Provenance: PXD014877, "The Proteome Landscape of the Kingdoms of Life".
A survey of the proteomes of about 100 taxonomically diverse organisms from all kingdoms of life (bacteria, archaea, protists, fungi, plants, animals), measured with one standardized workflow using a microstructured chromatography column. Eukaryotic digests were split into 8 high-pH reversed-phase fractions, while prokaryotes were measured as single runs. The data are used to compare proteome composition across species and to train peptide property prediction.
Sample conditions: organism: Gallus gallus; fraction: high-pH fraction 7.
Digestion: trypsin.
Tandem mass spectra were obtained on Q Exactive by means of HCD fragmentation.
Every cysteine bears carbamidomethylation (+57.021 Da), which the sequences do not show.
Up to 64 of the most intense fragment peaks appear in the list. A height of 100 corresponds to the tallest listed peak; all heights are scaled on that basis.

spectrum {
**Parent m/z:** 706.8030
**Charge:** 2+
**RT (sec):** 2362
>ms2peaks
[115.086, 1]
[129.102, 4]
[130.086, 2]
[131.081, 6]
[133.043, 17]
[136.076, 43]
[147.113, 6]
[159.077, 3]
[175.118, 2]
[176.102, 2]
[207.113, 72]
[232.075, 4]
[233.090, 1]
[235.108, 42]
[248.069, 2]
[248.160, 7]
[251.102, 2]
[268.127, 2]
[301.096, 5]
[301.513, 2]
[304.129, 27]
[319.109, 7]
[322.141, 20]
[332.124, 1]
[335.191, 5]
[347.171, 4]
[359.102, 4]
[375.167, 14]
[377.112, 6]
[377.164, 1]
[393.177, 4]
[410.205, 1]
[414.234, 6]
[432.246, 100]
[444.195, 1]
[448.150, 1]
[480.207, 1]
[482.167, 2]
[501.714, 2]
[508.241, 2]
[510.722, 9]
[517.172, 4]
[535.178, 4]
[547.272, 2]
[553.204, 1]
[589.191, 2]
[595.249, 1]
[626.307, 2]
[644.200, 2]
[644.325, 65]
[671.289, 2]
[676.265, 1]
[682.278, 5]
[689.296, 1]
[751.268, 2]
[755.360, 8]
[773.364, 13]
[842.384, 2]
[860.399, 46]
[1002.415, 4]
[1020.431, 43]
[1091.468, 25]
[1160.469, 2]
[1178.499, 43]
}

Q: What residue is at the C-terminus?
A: The residue is lysine (K).

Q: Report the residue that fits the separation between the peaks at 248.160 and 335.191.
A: gap=87.031; residue=serine (S); residue mass=87.032

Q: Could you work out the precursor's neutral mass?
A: That works out to 1411.591 Da: (m/z − 1.00728) × 2.

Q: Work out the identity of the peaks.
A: 129.10 = y1-H2O, 130.09 = y1-NH3, 131.08 = int(SA-CO), 133.04 = immonium C(cam), 136.08 = immonium Y, 147.11 = y1, 159.08 = int(SA), 207.11 = a2, 232.08 = int(AC), 235.11 = b2, 248.07 = int(CS), 248.16 = y2, 251.10 = int(YS), 301.10 = int(SAC-H2O), 304.13 = b3-H2O, 319.11 = int(SAC), 322.14 = b3, 335.19 = y3, 359.10 = int(CSE-H2O), 375.17 = b4-H2O, 377.11 = int(CSE), 393.18 = b4, 414.23 = y4-H2O, 432.25 = y4, 448.15 = int(ACSE), 482.17 = int(YSAC), 501.71 = y9-H2O^2, 510.72 = y9^2, 547.27 = y5, 553.20 = b5, 644.33 = y6, 671.29 = y12^2, 751.27 = b7-H2O, 755.36 = y7-H2O, 773.36 = y7, 842.38 = y8-H2O, 860.40 = y8, 1002.42 = y9-H2O, 1020.43 = y9, 1091.47 = y10, 1178.50 = y11

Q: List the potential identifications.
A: AYSACSEPDPSTK
ID confidence: almost certain, 99%

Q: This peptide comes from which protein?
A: Lactoylglutathione lyase (GLO1, A0A1L1RZK1, Gallus gallus), residues 12 to 24.

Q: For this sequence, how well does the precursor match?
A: Error -0.8 ppm vs. calculated m/z 706.8036.